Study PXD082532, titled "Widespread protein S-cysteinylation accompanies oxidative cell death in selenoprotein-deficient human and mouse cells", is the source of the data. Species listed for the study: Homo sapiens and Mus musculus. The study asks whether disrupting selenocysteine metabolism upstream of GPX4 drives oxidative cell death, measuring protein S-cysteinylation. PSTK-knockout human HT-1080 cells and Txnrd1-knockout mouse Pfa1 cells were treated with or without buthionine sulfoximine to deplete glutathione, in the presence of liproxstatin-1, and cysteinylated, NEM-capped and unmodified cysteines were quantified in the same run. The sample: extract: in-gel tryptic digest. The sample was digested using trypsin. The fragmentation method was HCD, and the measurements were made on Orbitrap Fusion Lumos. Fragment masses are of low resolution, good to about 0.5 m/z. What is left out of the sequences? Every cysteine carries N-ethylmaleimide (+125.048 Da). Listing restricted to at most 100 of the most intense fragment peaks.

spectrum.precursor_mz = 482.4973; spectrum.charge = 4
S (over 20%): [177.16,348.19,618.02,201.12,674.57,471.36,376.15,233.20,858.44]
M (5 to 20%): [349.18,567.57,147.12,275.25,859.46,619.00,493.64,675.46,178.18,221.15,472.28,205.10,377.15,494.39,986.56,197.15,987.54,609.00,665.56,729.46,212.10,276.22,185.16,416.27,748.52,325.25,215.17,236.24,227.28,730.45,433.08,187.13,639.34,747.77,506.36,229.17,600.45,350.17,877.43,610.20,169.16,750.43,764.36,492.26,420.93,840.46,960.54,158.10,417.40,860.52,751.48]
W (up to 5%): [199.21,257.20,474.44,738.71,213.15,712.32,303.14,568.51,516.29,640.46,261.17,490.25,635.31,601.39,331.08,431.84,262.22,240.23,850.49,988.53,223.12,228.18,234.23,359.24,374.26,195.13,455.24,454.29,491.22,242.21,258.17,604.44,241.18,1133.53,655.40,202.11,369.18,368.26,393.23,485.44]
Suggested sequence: GFCFITFKEEEPVKK (0.99)
PTMs: only the fixed ones | Chemical formula: C91H135N19O25S | Share of listed intensity explained: 37% | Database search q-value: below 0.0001 | Precursor neutral mass: 1925.960 Da | Order not fixed by the main ion series: G1-F2
Peak assignments: y1+ (147.12) | a2+ (177.16) | b2-H2O+ (187.13) | b2+ (205.10) | y2-H2O+ (257.20) | y2+ (275.25) | y3+ (374.26) | b3+ (433.08) | y4-NH3+ (454.29) | y4+ (471.36) | y4+ 13C (472.28) | y9++ (567.57) | y5+ (600.45) | y10-H2O++ (609.00) | y10++ (618.02) | y11-H2O++ (665.56) | y11++ (674.57) | y6+ (729.46) | y7+ (858.44) | y8+ (986.56)